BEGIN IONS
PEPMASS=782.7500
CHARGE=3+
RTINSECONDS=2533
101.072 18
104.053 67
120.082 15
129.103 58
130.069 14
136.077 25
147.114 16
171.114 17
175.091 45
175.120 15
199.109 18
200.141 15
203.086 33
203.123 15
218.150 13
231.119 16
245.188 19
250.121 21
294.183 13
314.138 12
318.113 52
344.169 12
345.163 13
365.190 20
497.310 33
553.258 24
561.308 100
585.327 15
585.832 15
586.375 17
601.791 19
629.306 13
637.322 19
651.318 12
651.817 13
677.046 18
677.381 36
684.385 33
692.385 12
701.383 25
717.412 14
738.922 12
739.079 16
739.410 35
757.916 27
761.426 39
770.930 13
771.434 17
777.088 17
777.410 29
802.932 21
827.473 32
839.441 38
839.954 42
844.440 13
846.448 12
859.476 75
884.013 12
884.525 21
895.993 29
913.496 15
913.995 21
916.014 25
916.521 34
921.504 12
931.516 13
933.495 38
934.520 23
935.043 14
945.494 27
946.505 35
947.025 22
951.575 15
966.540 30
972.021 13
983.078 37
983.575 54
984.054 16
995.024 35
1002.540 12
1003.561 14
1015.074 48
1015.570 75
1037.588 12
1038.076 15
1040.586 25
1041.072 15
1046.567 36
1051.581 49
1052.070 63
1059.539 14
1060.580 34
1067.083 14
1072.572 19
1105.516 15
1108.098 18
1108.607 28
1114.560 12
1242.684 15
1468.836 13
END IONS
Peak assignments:
m/z 147.114: y1 +K
m/z 218.150: y2 +A
m/z 365.190: y3 +M(ox)
m/z 561.308: y5 +PV
m/z 761.426: y7 +SI
m/z 1060.580: y10 +EAV
m/z 802.932: y14^2+
m/z 859.476: y15^2+ +I
m/z 916.014: y16^2+ +I
m/z 966.540: y17^2+ +T
m/z 1015.074: y18^2+ +P
m/z 677.046: y18^3+
m/z 1072.572: y19^2+ +D
m/z 1108.098: y20^2+ +A
m/z 203.086: b2 +MA
m/z 318.113: b3 +D
m/z 629.306: b6 +PTI
m/z 129.103: y1-H2O
m/z 200.141: y2-H2O
m/z 497.310: y5-CH4SO
m/z 770.930: y14-CH4SO^2+
m/z 827.473: y15-CH4SO^2+
m/z 884.013: y16-CH4SO^2+
m/z 1040.586: y19-CH4SO^2+
m/z 933.495: b17-NH3^2+
m/z 175.091: a2
m/z 314.138: int(DPT)
m/z 101.072: imm. Q
m/z 104.053: imm. M
m/z 677.381: y18^3+ isotope
m/z 771.434: y14-CH4SO^2+ isotope
m/z 916.521: y16^2+ isotope
m/z 1015.570: y18^2+ isotope
m/z 1108.607: y20^2+ isotope
Peptide: MADPTIIQRIM(ox)EAVSIPVM(ox)AK
Probability: 99%
PTMs: oxidation on M11 and oxidation on M19
Molecular formula: C101H176N26O31S3
Theoretical neutral mass: 2345.2157 Da
Precursor mass error: +5.3 ppm
Protein match: Pyridoxal 5'-phosphate synthase subunit PdxS (pdxS, A0A8S0XAI0)
Position in protein: 61-81
Organism: Acididesulfobacillus acetoxydans
Order not fixed by the main ion series: Q8-M11, E12-V14, S15-I16, P17-V18
Likely interfering peptide: MVNIAMHGHNPVLSEMVVAAAR, charge 3, m/z 783.07; its peaks: y1 175.120, b2 231.119, b3 345.163, y7 717.412, y8 846.448, y10 1046.567

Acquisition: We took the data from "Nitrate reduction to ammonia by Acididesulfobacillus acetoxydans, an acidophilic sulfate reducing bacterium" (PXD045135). This one is from Acididesulfobacillus acetoxydans. The protein sample was treated with trypsin for digestion. MS instrument: Orbitrap Exploris 480 | fragmentation: HCD.